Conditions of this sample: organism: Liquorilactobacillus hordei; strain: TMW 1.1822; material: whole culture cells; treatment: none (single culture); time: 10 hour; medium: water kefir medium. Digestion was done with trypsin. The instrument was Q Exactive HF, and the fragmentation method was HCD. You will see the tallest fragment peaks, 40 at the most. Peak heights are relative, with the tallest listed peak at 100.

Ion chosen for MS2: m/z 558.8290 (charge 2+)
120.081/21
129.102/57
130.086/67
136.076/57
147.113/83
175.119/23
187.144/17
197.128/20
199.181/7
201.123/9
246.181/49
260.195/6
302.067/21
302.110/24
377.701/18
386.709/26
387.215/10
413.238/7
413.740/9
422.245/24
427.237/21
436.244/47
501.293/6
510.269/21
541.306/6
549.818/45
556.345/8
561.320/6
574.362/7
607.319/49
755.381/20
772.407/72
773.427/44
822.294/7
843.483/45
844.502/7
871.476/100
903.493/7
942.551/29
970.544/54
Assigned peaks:
129.102	y1-H2O
130.086	y1-NH3
136.076	imm(Y)
147.113	y1
246.181	y2
377.701	b6-H2O^2
386.709	b6^2
427.237	b7-H2O^2
436.244	b7^2
549.818	parent-H2O^2
556.345	y5
561.320	b4
755.381	b6-NH3
772.407	b6
843.483	a7
871.476	b7
942.551	a8
970.544	b8
ID: QYRLPNVVK (confidence 98%)
Modified residues: none | Molecular formula: C51H85N15O13 | Calculated monoisotopic mass: 1115.6451 Da | Precursor error: -1.5 ppm | Share of listed intensity explained: 70% | Cleavages seen: 4 of 8 | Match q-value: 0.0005 | Protein's organism: Liquorilactobacillus hordei | Observed mass: 1115.643 Da | Residues the ladder does not order: Q1-L4, P5-N6